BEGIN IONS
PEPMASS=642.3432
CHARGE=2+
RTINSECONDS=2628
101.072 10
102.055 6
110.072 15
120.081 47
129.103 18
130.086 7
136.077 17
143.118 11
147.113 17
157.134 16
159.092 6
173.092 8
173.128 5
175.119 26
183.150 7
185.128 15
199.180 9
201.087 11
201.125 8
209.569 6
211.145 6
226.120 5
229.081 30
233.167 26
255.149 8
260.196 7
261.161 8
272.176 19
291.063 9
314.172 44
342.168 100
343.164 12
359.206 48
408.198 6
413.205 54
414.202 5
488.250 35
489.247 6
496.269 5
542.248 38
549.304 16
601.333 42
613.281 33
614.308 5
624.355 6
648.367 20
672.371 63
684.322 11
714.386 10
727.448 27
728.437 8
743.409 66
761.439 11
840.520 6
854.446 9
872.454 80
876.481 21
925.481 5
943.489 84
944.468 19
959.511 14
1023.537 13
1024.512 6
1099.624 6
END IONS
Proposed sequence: FIM[+15.9949]DLVSSLSR (prob. 90%)
Modifications: oxidation on M3
Theoretical neutral mass: 1282.6591 Da
Precursor mass error: +9.9 ppm
Matched intensity: 14%
Backbone bonds with an ion: 6 of 10
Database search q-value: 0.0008
Protein's organism: Homo sapiens
Precursor neutral mass: 1282.672 Da
Peak annotations: 120.081 -> immonium F, 175.119 -> y1, 233.167 -> a2, 876.481 -> y8, 648.367 -> y6, 549.304 -> y5, 761.439 -> y7, 261.161 -> b2, 408.198 -> b3

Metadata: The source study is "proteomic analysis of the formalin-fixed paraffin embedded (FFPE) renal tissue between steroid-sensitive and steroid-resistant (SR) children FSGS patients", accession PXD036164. The sample was sourced from Homo sapiens. Experimental condition: material: kidney biopsy, formalin-fixed paraffin-embedded; clinical group: focal segmental glomerulosclerosis (children). The digestion used trypsin. Instrument: Q Exactive HF, HCD.